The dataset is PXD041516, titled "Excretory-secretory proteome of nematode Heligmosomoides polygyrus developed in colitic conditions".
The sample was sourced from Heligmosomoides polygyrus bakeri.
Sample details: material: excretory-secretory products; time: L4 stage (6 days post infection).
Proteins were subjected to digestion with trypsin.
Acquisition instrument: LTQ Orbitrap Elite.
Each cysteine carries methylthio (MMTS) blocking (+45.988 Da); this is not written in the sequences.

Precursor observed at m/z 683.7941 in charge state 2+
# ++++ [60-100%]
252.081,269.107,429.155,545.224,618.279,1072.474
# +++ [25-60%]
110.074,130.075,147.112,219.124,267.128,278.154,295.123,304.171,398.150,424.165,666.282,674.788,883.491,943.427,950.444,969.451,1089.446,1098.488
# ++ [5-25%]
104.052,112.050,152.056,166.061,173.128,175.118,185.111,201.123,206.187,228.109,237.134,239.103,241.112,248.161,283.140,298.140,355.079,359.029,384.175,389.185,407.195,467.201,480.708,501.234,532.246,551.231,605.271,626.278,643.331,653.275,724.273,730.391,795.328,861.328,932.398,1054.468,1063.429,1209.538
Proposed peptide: [Delta:H(2)C(2)]-MHEANDHVEMK
Confidence: favoured
Alternative assignments: -
Observed mass: 1365.574 Da
Marked peaks: 1072.474 = y9, 545.224 = b9²⁺, 674.788 = precursor-H2O²⁺, 267.128 = a2, 295.123 = b2, 943.427 = y8, 278.154 = y2, 424.165 = b3, 147.112 = y1, 1089.446 = b9, 643.331 = y5, 861.328 = b7, 724.273 = b6, 407.195 = y3, 1209.538 = y10, 480.708 = b8²⁺, 389.185 = y3-H2O, 1054.468 = y9-H2O, 605.271 = y10²⁺, 104.052 = immonium M